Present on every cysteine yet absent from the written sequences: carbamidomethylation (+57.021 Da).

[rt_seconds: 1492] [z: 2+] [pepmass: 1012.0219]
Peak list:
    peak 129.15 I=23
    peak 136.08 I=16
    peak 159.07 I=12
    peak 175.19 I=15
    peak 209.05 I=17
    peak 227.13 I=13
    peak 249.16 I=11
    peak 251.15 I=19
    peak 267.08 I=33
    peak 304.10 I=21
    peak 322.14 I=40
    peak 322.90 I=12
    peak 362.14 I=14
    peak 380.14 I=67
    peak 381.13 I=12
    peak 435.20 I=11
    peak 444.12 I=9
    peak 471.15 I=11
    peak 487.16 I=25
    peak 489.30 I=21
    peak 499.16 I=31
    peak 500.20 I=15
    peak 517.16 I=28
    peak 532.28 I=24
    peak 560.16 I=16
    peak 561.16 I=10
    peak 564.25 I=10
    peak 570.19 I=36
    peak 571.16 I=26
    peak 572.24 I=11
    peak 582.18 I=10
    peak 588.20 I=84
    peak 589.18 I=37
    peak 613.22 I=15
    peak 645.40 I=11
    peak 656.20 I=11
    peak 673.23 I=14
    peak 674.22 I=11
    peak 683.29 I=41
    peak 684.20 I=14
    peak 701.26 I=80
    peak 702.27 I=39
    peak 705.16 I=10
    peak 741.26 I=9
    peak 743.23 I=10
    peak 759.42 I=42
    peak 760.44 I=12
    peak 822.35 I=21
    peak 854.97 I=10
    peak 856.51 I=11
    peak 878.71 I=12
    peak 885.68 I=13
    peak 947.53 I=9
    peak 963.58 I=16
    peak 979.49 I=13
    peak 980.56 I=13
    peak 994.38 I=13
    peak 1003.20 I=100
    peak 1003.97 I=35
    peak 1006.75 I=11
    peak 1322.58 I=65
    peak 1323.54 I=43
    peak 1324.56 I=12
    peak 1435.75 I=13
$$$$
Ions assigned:
y1 +R 175.19
y2 +F 322.14
y3 +I 435.20
y4 +P 532.28
y5 +L 645.40
y6 +N 759.42
y10²⁺ 613.22
y11 +P 1322.58
y12 +I 1435.75
y14²⁺ +HA 822.35
y16²⁺ +HL 947.53
b2 +EH 267.08
b3 +L 380.14
b4 +H 517.16
b5 +A 588.20
b6 +I 701.26
y2-H2O 304.10
y7-H2O 856.51
b2-H2O 249.16
b3-H2O 362.14
b4-H2O 499.16
b5-H2O 570.19
b6-H2O 683.29
a4 489.30
a5 560.16
parent-H2O²⁺ 1003.20
Y immonium 136.08
b3 isotope 381.13
b5 isotope 589.18
b6-H2O isotope 684.20
b6 isotope 702.27
y6 isotope 760.44
y11 isotope 1323.54
Assignment: EHLHAIPSYTDNLPIFR [0.99]
Mods: none; Calculated monoisotopic mass: 2022.0323 Da; Explained intensity: 70%; Observed mass: 2022.029 Da

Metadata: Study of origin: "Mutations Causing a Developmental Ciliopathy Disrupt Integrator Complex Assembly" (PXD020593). The study covers Drosophila melanogaster and Homo sapiens. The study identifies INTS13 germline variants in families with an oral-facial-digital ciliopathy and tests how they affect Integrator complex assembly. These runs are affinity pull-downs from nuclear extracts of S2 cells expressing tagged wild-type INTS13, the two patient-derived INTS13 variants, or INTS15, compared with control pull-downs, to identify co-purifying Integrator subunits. Recorded for this sample: strain: S2. Proteins were digested with trypsin. The spectra were recorded on Orbitrap Fusion. Fragments were measured at unit resolution, so match them within 0.5 m/z.